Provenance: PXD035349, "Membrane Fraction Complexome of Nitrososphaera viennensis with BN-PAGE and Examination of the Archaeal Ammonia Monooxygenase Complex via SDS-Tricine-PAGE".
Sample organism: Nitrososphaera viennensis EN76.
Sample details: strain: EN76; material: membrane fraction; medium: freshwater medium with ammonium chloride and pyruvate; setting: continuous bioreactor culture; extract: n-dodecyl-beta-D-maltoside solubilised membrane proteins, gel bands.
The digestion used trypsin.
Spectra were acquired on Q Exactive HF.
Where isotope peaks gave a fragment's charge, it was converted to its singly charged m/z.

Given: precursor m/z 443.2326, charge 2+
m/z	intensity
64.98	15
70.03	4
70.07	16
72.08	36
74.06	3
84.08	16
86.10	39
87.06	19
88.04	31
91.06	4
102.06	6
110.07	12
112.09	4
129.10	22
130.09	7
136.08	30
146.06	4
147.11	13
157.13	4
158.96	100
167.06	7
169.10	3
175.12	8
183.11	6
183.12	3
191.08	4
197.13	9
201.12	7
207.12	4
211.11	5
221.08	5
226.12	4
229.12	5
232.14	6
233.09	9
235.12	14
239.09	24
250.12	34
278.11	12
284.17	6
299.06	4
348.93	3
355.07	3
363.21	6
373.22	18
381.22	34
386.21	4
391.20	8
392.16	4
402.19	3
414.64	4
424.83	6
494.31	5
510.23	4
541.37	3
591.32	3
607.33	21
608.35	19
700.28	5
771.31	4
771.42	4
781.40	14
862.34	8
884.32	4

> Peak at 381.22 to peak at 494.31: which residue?
The spacing comes out at 113.09. That corresponds to leucine or isoleucine (L/I), residue mass 113.08.

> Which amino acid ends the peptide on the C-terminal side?
K (lysine).

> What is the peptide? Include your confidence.
NYNLPHK
Match probability: 99%
Other possibilities: none

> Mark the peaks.
L/I immonium at 86.10, y3 at 381.22, a2 at 250.12, Y immonium at 136.08, y1-H2O at 129.10, a1 at 87.06, y5 at 608.35, K-NH3 immonium at 84.08, P immonium at 70.07, y1 at 147.11, H immonium at 110.07, b2 at 278.11, y1-NH3 at 130.09, y2 at 284.17, y3-H2O at 363.21, y4 at 494.31, y6^2 at 386.21, b3 at 392.16, y6 at 771.42, y5-NH3 at 591.32

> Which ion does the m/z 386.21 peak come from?
The annotation at m/z 386.21 is y6^2, which stands for the last 6 residues (YNLPHK), charge 2+.